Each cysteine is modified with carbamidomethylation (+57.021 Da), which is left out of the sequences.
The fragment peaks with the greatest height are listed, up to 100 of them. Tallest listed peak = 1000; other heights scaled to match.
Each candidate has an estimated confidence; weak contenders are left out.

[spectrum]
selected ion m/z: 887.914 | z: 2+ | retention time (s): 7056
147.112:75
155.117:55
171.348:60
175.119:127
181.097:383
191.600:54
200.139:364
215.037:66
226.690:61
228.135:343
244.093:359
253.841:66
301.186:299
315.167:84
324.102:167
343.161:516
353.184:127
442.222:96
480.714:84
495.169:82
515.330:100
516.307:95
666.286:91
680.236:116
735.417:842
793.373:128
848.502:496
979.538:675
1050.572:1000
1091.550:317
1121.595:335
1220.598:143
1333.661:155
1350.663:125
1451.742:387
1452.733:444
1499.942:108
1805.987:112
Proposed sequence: YCTDNAAMIGYAGVLR [0.90]
PTMs: only the fixed ones | Molecular formula: C76H119N21O24S2 | Backbone bonds with an ion: 9 of 15 | Neutral mass: 1773.813 Da
Peak labels: 1050.57 = y10, 735.42 = y7, 979.54 = y9, 848.50 = y8, 1451.74 = y14, 228.14 = int(AGV), 1121.60 = y11, 324.10 = b2, 1333.66 = y13-NH3, 175.12 = y1, 1350.66 = y13, 515.33 = y5

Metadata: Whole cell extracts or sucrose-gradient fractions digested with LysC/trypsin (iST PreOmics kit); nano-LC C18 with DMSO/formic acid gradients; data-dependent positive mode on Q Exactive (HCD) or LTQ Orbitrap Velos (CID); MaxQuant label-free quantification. Enzyme: trypsin. Fragmented by HCD.